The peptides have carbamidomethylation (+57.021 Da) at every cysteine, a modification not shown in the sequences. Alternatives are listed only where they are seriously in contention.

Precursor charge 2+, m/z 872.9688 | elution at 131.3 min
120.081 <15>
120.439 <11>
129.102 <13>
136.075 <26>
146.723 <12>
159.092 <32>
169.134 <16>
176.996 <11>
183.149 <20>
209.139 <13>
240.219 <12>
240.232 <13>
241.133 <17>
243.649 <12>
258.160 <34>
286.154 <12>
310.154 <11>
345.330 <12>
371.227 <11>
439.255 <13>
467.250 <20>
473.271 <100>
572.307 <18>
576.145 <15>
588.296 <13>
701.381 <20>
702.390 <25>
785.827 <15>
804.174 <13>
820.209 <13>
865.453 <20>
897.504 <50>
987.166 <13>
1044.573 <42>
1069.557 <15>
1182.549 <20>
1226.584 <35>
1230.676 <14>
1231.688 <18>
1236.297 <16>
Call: WVSAASVFPVLDPATGK
Match confidence: highly likely
Intensity explained: 45%
Bond coverage: 7 of 16
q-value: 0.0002
Source protein: Succinate-semialdehyde dehydrogenase (ALDH5A1, A0A671WHH4)
Organism: Sparus aurata
Precursor neutral mass: 1743.923 Da
Stretches of unproven order: W1-V2, S3-A5, S6-V7, P9-V10, P13-K17
Assignments:
473.27	y5
897.50	y9
1044.57	y10
258.16	a2
159.09	immonium W
701.38	y7
1231.69	y12 iso1
120.08	immonium F
1230.68	y12
588.30	y6
129.10	y1-H2O
286.15	b2
Apparently also in the isolation window: RGFEVLYMTEPIDEYCVQQLK (3+), giving b6 702.39, b7 865.45, y9 1182.55, b10 1226.58

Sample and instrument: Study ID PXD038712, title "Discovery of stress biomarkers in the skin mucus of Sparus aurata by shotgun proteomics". The sample was obtained from Sparus aurata. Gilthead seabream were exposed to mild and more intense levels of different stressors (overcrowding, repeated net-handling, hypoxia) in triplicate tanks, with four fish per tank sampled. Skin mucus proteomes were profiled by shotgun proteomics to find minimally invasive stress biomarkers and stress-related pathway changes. Sample conditions: material: skin mucus; treatment: hypoxia. For digestion, trypsin was used. The measurements were made on Q Exactive.